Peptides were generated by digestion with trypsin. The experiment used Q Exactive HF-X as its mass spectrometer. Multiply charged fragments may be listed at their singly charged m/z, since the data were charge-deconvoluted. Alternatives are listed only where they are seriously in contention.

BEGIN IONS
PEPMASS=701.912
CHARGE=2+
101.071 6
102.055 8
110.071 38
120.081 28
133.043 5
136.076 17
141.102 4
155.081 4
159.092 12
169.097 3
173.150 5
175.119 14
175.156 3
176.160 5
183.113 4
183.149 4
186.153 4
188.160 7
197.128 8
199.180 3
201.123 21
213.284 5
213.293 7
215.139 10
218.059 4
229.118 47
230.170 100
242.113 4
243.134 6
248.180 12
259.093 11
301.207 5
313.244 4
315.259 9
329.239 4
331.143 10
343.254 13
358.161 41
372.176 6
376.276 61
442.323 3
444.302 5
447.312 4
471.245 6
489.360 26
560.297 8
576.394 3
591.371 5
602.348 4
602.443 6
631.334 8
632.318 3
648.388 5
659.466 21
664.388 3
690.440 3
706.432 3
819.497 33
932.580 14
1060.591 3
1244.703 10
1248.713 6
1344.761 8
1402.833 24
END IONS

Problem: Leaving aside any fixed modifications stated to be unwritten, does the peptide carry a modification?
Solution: Yes. To report: carbamidomethylation on C6 and a TMT 6/10/11-plex tag on K10.

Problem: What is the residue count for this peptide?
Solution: The peptide is 10 residues long.

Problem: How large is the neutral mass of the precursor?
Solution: In daltons, 1401.809, from (m/z − 1.00728) × 2.

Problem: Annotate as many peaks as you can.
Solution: [(376.28, "y1"), (489.36, "y2"), (602.44, "y3"), (659.47, "y4"), (819.50, "y5"), (932.58, "y6"), (229.12, "b2"), (358.16, "b3"), (471.25, "b4"), (201.12, "a2"), (331.14, "internal IC[Carbamidomethyl]G"), (372.18, "internal EEI"), (102.06, "E immonium"), (133.04, "C(cam) immonium"), (230.17, "cleaved tag")]

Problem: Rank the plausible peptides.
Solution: VEEIIC[Carbamidomethyl]GLIK[TMT6plex] (high, 99%)

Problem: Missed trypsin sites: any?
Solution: Count: 0.

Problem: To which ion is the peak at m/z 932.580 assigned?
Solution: m/z 932.580 is identified as y6, representing the last 6 residues (ICGLIK), charge 1+.